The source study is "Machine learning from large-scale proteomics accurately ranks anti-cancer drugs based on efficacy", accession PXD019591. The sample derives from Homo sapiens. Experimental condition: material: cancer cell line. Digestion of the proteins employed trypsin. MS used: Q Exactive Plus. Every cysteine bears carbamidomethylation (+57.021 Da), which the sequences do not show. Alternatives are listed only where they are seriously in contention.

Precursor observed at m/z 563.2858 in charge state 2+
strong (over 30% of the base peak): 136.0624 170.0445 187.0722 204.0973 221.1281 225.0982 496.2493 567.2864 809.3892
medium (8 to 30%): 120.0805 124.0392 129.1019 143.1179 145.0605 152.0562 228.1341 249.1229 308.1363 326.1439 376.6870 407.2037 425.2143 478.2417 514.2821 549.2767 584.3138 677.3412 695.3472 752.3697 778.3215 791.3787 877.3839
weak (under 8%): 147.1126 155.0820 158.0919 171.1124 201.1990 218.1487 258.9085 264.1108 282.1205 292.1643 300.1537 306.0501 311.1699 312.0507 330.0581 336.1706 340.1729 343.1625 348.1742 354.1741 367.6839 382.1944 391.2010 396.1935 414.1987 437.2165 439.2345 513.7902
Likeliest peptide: SHTVAAQGGINA
Match confidence: 0.99
PTMs: none
Chemical formula: C46H76N16O17
Calculated mass: 1124.5574 Da
Explained intensity: 63%
Bond coverage: 9 of 11
Source protein: Succinate dehydrogenase [ubiquinone] flavoprotein subunit, mitochondrial (SDHA, P31040)
Residues: 98-109
Ion assignments: y2 +NA (204.0973) | b2 +SH (225.0982) | b3 +T (326.1439) | b4 +V (425.2143) | b5 +A (496.2493) | b6 +A (567.2864) | b7 +Q (695.3472) | b7²⁺ (348.1742) | b8 +G (752.3697) | b8²⁺ (376.6870) | b9 +G (809.3892) | y2-NH3 (187.0722) | y3-NH3 (300.1537) | y5-NH3 (414.1987) | b3-H2O (308.1363) | b4-H2O (407.2037) | b5-H2O (478.2417) | b6-H2O (549.2767) | b7-H2O (677.3412) | b8-H2O²⁺ (367.6839) | b9-H2O (791.3787) | b9-H2O²⁺ (396.1935) | int VA-CO (143.1179) | int VA (171.1124) | int IN (228.1341)